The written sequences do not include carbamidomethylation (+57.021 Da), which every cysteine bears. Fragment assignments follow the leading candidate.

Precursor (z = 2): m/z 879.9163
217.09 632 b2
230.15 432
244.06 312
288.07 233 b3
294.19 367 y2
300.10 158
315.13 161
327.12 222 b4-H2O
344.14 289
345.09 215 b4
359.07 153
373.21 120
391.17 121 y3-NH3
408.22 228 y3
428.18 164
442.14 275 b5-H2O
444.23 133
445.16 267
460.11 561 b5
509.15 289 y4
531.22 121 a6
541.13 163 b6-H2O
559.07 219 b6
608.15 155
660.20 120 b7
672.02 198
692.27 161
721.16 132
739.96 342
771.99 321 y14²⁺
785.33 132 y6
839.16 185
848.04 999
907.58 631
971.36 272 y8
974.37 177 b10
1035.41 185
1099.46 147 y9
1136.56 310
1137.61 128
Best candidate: TDAGDVTKGELYTNM[+15.9949]K [0.99]
Chemical formula: C73H119N19O29S
Intensity explained: 46%
Bond coverage: 11 of 15
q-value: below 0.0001
Protein match: Foldase protein PrsA (prsA, P24327)
Location: 31-46
Organism: Bacillus subtilis
Precursor neutral mass: 1757.818 Da
Order not fixed by the main ion series: T1-D2, G9-E10, L11-Y12, M15-K16

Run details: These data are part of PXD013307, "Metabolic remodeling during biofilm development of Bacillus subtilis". Source organism: Bacillus subtilis subsp. subtilis NCIB 3610 = ATCC 6051 = DSM 10. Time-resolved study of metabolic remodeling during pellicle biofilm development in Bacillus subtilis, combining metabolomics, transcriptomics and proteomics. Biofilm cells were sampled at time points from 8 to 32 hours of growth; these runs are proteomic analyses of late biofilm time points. Sample details: strain: NCIB 3610; material: pellicle biofilm cells; time: 28 h. Cleavage enzyme: trypsin. The spectra were recorded with HCD fragmentation. Fragment masses are of low resolution, good to about 0.5 m/z.